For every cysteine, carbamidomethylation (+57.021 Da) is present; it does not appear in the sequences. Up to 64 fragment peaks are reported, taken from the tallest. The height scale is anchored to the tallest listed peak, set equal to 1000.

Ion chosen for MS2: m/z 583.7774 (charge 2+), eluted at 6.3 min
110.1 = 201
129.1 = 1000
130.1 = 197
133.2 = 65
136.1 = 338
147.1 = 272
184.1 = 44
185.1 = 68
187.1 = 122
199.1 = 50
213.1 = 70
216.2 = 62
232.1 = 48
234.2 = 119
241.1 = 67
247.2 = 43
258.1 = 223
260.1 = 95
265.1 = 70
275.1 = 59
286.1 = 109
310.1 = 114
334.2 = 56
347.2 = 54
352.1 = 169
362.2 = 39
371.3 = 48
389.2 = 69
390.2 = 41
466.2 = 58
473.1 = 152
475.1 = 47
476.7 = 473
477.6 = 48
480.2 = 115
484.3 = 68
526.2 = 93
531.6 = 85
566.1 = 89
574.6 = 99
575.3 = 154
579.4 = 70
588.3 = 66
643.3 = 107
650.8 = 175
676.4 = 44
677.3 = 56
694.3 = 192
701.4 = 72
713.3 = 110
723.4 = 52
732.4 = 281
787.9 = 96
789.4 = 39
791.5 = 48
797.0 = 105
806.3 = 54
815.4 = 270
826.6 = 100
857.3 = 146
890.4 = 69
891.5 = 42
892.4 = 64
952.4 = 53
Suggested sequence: DVHNLDYYK
Match confidence: secure, 99%
Modifications: none; Formula: C53H75N13O17; Theoretical neutral mass: 1165.5404 Da; Intensity explained: 53%; Bonds covered: 8 of 8; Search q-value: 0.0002
Identified fragments: 110.1: imm H; 129.1: y1-H2O; 136.1: imm Y; 147.1: y1; 187.1: a2; 310.1: y2; 334.2: b3-H2O; 352.1: b3; 466.2: b4; 473.1: y3; 476.7: y7²⁺; 526.2: y8²⁺; 574.6: precursor-H2O²⁺; 579.4: b5; 588.3: y4; 676.4: b6-H2O; 677.3: b6-NH3; 694.3: b6; 701.4: y5; 815.4: y6; 857.3: b7; 952.4: y7

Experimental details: enzyme=trypsin. Acquisition was done on Orbitrap Fusion Lumos. The fragment scans are low resolution (about ±0.5 m/z).